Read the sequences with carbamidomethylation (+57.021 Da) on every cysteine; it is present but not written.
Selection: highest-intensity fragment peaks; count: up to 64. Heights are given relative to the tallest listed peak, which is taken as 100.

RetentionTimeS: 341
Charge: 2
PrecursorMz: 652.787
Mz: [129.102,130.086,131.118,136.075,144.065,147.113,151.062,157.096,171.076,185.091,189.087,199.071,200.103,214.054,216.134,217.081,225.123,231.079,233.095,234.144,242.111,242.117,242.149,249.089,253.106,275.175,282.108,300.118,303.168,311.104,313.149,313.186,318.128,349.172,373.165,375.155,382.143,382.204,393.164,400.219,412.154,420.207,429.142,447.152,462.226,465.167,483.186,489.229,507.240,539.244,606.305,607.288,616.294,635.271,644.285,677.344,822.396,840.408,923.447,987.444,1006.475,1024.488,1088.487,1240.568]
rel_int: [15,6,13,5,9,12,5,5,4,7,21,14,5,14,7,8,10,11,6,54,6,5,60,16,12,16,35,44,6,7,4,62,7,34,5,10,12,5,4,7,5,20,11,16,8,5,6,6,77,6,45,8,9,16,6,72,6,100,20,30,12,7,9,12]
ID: DTTM[Oxidation]YAVSADSK (0.99)
Mods: oxidation on M4; Formula: C53H85N13O23S; Calculated monoisotopic mass: 1303.5602 Da; Explained intensity: 63%; Cleavages seen: 10 of 11; Measured neutral mass: 1303.559 Da; Order not shown by the fragments: D1-T2
Assigned peaks:
y1	147.113
y2	234.144
y3	349.172
y4	420.207
y5	507.240
y6	606.305
y7	677.344
y8	840.408
y9	987.444
y10	1088.487
b2	217.081
b3	318.128
b4	465.167
y1-H2O	129.102
y1-NH3	130.086
y2-H2O	216.134
y5-H2O	489.229
y8-H2O	822.396
y9-CH4SO	923.447
y10-CH4SO	1024.488
b2-H2O	199.071
b3-H2O	300.118
b4-H2O	447.152
a2	189.087
int. TM[Oxidation]-H2O	231.079
int. TM[Oxidation]	249.089
int. M[Oxidation]Y	311.104
int. M[Oxidation]YA	382.143
int. TM[Oxidation]Y	412.154
int. TM[Oxidation]YA	483.186
immonium Y	136.075

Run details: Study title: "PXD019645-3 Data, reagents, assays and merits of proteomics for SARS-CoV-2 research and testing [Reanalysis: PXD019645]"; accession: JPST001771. Recorded for this sample: material: cells. The proteins had been digested by trypsin. Instrument = Orbitrap Fusion Lumos.